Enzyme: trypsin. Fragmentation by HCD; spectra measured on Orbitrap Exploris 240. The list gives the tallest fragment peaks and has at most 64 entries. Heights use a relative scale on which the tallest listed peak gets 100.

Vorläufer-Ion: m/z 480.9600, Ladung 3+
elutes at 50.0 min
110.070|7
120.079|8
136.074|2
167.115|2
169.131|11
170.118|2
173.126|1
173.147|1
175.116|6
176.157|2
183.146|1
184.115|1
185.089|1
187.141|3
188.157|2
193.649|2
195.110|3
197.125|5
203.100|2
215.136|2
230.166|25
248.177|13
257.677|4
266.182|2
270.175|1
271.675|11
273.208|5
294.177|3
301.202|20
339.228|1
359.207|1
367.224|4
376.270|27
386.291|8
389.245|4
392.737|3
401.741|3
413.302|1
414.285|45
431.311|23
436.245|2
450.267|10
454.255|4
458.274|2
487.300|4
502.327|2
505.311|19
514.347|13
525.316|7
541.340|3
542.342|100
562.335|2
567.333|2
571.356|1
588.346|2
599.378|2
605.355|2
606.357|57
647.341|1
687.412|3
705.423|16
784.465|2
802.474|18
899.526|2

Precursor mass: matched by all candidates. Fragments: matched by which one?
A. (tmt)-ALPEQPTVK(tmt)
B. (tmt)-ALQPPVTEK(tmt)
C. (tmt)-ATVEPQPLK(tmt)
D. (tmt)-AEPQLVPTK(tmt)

B fits best.

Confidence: 99%
Peaks accounted for: y(1) = 376.27, y(2) = 505.31, y(3) = 606.36, y(4) = 705.42, y(5) = 802.47, y(5)^2 = 401.74, y(6) = 899.53, y(6)^2 = 450.27, b(1) = 301.20, b(2) = 414.29, b(3) = 542.34, y(2)-18 = 487.30, y(3)-18 = 588.35, y(4)-18 = 687.41, y(5)-18 = 784.47, y(5)-18^2 = 392.74, b(3)-17 = 525.32, a(1) = 273.21, a(2) = 386.29, a(3) = 514.35, internal PP-28 = 167.12, internal PV-28 = 169.13, internal PP = 195.11, internal PV = 197.13, internal PPV = 294.18, tag ion = 230.17